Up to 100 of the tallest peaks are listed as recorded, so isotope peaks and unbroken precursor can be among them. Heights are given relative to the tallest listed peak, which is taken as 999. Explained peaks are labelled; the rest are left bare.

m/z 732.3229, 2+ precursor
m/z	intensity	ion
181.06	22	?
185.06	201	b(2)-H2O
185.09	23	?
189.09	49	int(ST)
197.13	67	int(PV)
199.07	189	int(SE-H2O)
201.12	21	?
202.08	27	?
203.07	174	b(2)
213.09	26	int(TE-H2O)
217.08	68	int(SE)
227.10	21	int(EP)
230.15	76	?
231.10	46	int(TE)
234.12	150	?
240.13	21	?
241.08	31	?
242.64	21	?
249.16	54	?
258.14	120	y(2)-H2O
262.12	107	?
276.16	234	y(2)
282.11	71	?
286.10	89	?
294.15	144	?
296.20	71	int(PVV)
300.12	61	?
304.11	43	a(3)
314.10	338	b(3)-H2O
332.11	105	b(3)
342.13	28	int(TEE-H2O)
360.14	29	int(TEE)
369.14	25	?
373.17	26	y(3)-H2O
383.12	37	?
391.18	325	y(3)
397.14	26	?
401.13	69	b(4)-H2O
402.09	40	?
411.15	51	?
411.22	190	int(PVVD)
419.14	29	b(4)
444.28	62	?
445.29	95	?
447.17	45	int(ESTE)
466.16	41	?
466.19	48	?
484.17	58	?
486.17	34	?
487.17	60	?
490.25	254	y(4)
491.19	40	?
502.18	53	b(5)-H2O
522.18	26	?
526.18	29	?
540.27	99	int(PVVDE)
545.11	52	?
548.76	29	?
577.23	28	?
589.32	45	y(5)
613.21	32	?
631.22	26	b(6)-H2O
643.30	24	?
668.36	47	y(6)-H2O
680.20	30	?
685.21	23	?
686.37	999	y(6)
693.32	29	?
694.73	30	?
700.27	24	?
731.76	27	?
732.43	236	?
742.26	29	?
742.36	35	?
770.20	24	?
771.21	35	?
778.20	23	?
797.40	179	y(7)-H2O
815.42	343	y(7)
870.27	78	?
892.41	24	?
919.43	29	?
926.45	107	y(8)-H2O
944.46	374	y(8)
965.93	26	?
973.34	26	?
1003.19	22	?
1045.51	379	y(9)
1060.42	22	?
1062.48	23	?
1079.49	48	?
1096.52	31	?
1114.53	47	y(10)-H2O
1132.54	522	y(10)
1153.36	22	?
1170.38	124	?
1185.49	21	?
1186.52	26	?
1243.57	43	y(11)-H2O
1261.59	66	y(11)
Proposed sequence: DSESTEEPVVDEK (confidence 0.99)
Mods: none | Formula: C59H94N14O29 | Explained intensity: 68% | Backbone bonds with an ion: 10 of 12 | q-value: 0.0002 | Order taken from the database: D1-S2, E12-K13

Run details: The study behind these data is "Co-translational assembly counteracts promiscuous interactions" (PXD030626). Sampled organism(s): Saccharomyces cerevisiae. Recorded for this sample: material: affinity pull-down eluate. The proteins were cleaved with trypsin. Measured on Orbitrap Fusion Lumos. Multiply charged fragments may be listed at their singly charged m/z, since the data were charge-deconvoluted.